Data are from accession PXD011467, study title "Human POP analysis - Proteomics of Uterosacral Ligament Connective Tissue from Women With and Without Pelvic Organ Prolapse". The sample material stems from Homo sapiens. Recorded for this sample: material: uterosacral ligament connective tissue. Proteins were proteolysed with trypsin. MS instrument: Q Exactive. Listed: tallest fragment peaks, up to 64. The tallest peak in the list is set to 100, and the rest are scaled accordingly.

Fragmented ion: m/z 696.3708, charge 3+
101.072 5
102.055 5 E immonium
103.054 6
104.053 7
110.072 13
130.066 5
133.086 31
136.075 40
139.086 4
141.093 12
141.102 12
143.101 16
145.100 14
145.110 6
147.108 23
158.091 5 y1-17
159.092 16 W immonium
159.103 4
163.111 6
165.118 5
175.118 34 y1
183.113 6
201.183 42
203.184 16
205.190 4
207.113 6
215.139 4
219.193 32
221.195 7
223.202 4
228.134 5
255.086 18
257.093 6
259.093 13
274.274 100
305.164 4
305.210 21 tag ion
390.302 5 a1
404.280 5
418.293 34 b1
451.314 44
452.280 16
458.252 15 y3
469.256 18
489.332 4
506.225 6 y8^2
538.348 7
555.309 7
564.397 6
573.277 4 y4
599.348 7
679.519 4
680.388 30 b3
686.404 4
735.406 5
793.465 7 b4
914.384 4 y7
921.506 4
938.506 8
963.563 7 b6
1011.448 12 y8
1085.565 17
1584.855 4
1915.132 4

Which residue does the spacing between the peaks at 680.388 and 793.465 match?
Difference 113.077, in line with leucine or isoleucine (L/I) (residue mass 113.084).

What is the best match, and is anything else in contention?
#1 (+304.21)-IFDLIGLPPEDDWPR (prob. 99%)